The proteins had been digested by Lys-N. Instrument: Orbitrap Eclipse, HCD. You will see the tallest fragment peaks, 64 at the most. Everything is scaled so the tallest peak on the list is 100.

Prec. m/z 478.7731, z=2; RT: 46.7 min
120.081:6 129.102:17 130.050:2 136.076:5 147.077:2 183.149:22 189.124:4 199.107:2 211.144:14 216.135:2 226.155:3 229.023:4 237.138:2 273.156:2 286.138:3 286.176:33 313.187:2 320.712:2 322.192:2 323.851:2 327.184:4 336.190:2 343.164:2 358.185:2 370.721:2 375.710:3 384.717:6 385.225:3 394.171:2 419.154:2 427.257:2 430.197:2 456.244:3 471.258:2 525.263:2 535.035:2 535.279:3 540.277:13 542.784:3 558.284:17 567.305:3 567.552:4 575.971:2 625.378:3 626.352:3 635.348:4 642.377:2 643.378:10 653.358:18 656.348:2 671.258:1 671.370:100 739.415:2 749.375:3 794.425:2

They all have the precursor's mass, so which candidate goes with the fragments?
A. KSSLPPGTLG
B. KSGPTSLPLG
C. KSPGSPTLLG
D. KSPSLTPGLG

KSGPTSLPLG, labeled B. Match counts for b and y ions: 3 for A, 9 for B, 4 for C and 4 for D.

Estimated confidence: 0.99
Fragment assignments:
| m/z | ion |
|---|---|
| 671.370 | b7 |
| 286.176 | y3 |
| 183.149 | int LP-CO |
| 653.358 | b7-H2O |
| 558.284 | b6 |
| 211.144 | int LP |
| 540.277 | b6-H2O |
| 643.378 | a7 |
| 384.717 | b8^2+ |
| 189.124 | y2 |
| 327.184 | b7-H2O^2+ |
| 375.710 | b8-H2O^2+ |
| 286.138 | int PTS |
| 471.258 | b5 |
| 336.190 | b7^2+ |
| 216.135 | b2 |
| 273.156 | b3 |
| 199.107 | b2-NH3 |
| 343.164 | int SGPT |